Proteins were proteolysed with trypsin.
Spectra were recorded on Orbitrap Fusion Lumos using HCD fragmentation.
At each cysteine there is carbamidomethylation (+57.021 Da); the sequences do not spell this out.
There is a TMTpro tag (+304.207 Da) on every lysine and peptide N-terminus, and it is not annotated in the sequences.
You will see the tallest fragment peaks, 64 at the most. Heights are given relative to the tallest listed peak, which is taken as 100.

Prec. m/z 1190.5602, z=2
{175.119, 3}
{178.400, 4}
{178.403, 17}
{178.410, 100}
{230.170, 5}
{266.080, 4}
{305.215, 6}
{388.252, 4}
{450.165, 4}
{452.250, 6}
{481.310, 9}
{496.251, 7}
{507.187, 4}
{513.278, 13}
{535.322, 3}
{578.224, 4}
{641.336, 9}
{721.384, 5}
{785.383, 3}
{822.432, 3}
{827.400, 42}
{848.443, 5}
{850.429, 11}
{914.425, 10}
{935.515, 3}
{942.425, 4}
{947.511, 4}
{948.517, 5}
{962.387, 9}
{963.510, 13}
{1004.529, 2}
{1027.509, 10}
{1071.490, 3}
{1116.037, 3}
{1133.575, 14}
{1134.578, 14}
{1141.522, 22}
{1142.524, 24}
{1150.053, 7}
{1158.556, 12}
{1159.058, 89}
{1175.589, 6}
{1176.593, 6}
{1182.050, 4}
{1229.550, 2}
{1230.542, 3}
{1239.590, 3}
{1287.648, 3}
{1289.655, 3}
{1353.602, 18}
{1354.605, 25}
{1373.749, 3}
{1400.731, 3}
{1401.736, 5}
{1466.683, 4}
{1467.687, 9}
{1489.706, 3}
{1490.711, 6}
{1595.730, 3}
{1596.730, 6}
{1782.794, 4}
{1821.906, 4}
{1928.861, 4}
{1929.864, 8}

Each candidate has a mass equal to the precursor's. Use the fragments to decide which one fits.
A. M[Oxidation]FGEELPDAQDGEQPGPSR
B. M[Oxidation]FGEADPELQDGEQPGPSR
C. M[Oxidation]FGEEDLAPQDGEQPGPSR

Choice A (M[Oxidation]FGEELPDAQDGEQPGPSR).

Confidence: 99%
Ions assigned:
  175.119 y1
  305.215 tag ion
  452.250 b1
  496.251 y5-NH3
  513.278 y5
  535.322 b2-CH4SO
  641.336 y6
  721.384 b4-CH4SO
  785.383 b4
  827.400 y8
  850.429 b5-CH4SO
  914.425 b5
  942.425 y9
  963.510 b6-CH4SO
  1027.509 b6
  1141.522 y11
  1142.524 y11 13C
  1158.556 p-CH4SO++
  1175.589 b8-CH4SO
  1176.593 b8-CH4SO 13C
  1182.050 p-NH3++
  1239.590 b8
  1353.602 y13
  1354.605 y13 13C
  1466.683 y14
  1489.706 b11-CH4SO
  1595.730 y15
  1928.861 y18
  1929.864 y18 13C